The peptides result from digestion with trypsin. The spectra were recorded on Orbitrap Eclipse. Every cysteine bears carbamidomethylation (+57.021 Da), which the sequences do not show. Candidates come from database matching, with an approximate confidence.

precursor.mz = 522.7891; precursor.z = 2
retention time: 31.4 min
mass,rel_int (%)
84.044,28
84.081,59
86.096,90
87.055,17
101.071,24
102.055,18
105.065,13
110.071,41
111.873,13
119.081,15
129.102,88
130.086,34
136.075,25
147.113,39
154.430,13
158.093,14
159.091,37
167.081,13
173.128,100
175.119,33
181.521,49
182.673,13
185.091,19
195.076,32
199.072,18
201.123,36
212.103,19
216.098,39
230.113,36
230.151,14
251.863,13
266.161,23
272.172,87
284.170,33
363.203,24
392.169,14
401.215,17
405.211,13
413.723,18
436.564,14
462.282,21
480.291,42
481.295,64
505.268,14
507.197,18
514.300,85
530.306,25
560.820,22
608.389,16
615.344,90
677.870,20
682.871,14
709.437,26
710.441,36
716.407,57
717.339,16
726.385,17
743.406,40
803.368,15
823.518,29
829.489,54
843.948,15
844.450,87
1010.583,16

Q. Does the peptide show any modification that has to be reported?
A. No modifications to list.

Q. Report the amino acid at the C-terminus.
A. Arginine [R].

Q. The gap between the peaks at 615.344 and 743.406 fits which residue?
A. The gap comes to 128.062. The residue that fits is glutamine (Q), residue mass 128.059.

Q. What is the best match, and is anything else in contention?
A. SLTQTIEPR, confident

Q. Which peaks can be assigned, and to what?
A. 84.044 imm. E-H2O, 86.096 imm. L/I, 101.071 imm. Q, 102.055 imm. E, 158.093 y1-NH3, 173.128 a2, 175.119 y1, 201.123 b2, 272.172 y2, 363.203 y6-H2O++, 401.215 y3, 413.723 y7-H2O++, 514.300 y4, 615.344 y5, 726.385 y6-NH3, 743.406 y6, 844.450 y7

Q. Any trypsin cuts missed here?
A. It has none.

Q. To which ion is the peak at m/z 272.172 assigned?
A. m/z 272.172 is assigned as y2, that is, the last 2 residues (PR), charge 1+.